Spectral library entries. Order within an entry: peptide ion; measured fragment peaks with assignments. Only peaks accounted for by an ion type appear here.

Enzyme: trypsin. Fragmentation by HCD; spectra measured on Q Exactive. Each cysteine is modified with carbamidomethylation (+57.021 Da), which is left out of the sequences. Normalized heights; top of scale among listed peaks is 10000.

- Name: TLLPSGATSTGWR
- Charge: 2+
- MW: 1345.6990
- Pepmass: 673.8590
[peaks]
mz:1132.573 | ab:800 | ion:y11; mz:1019.488 | ab:10000 | ion:y10; mz:1002.464 | ab:437 | ion:y10-17; mz:1001.475 | ab:487 | ion:y10-18; mz:922.437 | ab:3691 | ion:y9
mz:835.404 | ab:2678 | ion:y8; mz:778.381 | ab:567 | ion:y7; mz:707.345 | ab:1469 | ion:y6; mz:606.300 | ab:792 | ion:y5; mz:566.785 | ab:690 | ion:y11^2
mz:510.248 | ab:3979 | ion:y10^2; mz:501.241 | ab:806 | ion:y10-18^2; mz:418.220 | ab:1473 | ion:y3; mz:328.222 | ab:454 | ion:b3; mz:313.149 | ab:415 | ion:internal-PSGA
mz:242.113 | ab:741 | ion:internal-PSG; mz:215.139 | ab:9282 | ion:b2; mz:197.128 | ab:488 | ion:b2-18; mz:187.144 | ab:6689 | ion:a2; mz:185.092 | ab:1145 | ion:internal-PS
mz:175.119 | ab:1763 | ion:y1; mz:157.097 | ab:1247 | ion:internal-PS-28
$$$$
Probability correct: 0.99